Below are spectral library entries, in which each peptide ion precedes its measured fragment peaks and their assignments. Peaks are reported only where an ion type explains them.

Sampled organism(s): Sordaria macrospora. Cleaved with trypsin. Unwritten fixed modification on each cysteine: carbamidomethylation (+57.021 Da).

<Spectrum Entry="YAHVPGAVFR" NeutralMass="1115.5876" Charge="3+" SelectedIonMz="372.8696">
<mz>110.071 120.081 136.075 158.093 175.119 209.103 209.139 237.135 305.161 308.171 322.186 323.687 421.254 443.240 471.235 492.294 549.314 625.312 646.364 696.341</mz>
<intensity>47 23 46 9 39 27 11 11 14 20 100 12 54 16 45 24 69 13 53 9</intensity>
<ann>"imm(H)" "imm(F)" "imm(Y)" "y(1)-NH3" "y(1)" "int AH" "int HV-CO" "int HV" "y(2)-NH3" "int AHV" "y(2)" "y(6)++" "y(3)" "a(4)" "b(4)" "y(4)" "y(5)" "b(6)" "y(6)" "b(7)"</ann>
</Spectrum>
Estimated confidence: confident

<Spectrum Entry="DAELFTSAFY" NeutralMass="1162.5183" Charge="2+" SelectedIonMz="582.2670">
<mz>102.055 120.081 136.076 159.076 182.081 187.072 191.118 201.087 219.112 242.113 243.135 249.125 260.123 261.160 306.145 314.170 316.113 329.149 401.204 407.190 429.198 576.267 746.334 817.374</mz>
<intensity>5 100 41 23 76 30 5 3 5 10 4 6 6 3 4 2 38 29 2 3 14 6 3 4</intensity>
<ann>"imm(E)" "imm(F)" "imm(Y)" "a(2)" "y(1)" "b(2)" "int AF-CO" "int AE" "int AF" "int TSA-H2O" "int EL" "int FT" "int TSA" "int LF" "int SAF" "int AEL" "b(3)" "y(2)" "a(4)" "int FTSA" "b(4)" "b(5)" "b(7)-H2O" "b(8)-H2O"</ann>
</Spectrum>
Estimated confidence: confident

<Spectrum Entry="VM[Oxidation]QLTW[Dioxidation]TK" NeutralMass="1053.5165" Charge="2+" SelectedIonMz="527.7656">
<mz>74.060 84.045 84.081 86.097 101.071 129.102 130.086 147.112 183.113 230.150 247.111 248.160 276.101 311.170 320.125 375.168 389.185 421.170 446.231 449.203 466.229 478.231 495.767 567.277 680.361 790.407 791.394 808.421 955.454</mz>
<intensity>13 10 13 14 14 26 11 21 38 9 46 29 24 11 12 22 10 8 12 28 23 13 25 100 82 34 91 79 16</intensity>
<ann>"imm(T)" "imm(Q-NH3)" "imm(K-NH3)" "imm(L/I)" "imm(Q)" "y(1)-H2O" "y(1)-NH3" "y(1)" "b(2)-CH4SO" "y(2)-H2O" "b(2)" "y(2)" "int M[Oxidation]Q" "b(3)-CH4SO" "int TW[Dioxidation]" "b(3)" "int M[Oxidation]QL" "int TW[Dioxidation]T" "y(7)-CH4SO++" "y(3)-NH3" "y(3)" "y(7)++" "prec-CH4SO++" "y(4)" "y(5)" "y(6)-H2O" "y(6)-NH3" "y(6)" "y(7)"</ann>
</Spectrum>
Estimated confidence: fairly confident